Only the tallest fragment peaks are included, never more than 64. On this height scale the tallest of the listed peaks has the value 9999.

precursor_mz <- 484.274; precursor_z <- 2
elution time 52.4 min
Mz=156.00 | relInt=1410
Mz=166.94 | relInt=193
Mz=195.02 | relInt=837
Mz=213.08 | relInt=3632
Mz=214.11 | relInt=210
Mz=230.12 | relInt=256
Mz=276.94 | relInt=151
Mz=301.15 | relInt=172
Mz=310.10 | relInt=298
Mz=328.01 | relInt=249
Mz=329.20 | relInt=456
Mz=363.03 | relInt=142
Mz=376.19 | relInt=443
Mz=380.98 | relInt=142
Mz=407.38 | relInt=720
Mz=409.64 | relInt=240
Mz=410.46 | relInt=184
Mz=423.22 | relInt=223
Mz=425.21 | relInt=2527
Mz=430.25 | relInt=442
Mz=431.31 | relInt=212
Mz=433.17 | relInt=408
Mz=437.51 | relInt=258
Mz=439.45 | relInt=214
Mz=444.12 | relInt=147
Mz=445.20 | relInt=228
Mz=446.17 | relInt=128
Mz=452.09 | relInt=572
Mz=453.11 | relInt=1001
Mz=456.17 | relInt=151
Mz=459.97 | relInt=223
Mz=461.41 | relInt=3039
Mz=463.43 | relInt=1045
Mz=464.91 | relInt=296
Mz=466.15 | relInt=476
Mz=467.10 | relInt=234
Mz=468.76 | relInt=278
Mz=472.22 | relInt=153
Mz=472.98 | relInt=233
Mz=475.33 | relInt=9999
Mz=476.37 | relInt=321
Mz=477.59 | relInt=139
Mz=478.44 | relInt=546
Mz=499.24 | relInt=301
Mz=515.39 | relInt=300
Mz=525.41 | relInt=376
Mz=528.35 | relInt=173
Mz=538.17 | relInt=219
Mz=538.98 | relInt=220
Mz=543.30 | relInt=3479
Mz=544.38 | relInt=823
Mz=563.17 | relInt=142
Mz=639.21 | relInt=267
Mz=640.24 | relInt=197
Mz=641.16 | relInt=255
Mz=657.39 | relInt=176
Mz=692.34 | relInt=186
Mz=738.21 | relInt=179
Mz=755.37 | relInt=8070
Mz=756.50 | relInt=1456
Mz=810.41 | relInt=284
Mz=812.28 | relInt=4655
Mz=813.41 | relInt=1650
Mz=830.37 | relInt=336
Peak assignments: y1 +H at 156.00, y2 +G at 213.08, y3 +D at 328.01, y4 +P at 425.21, y5 +L at 538.17, y6 +T at 639.21, b1 +(+229.16)-V at 329.20, b2 +T at 430.25, b3 +L at 543.30, b5 +PD at 755.37, b6 +G at 812.28, y2-H2O at 195.02, y3-H2O at 310.10, b3-H2O at 525.41, a3 at 515.39, prec-H2O^2 at 475.33, b3+i at 544.38, b5+i at 756.50, b6+i at 813.41
Sequence: (+229.16)-VTLPDGH 99%
PTMs: a TMT 6/10/11-plex tag on the N-terminus | Chemical formula: C40[13C]4H71N10[15N]O13 | Bond coverage: 6 of 6 | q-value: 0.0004 | Protein: Galectin-2 (Lgals2, Q9CQW5) | Protein positions: 95-101 | Protein's organism: Mus musculus

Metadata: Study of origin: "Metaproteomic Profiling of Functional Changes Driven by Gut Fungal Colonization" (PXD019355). Sample species: Mus musculus. The sample: material: jejunal tissue. The peptides come from proteins digested with trypsin. Instrument = Orbitrap Fusion Lumos; fragmentation = CID. Fragment masses are of low resolution, good to about 0.5 m/z.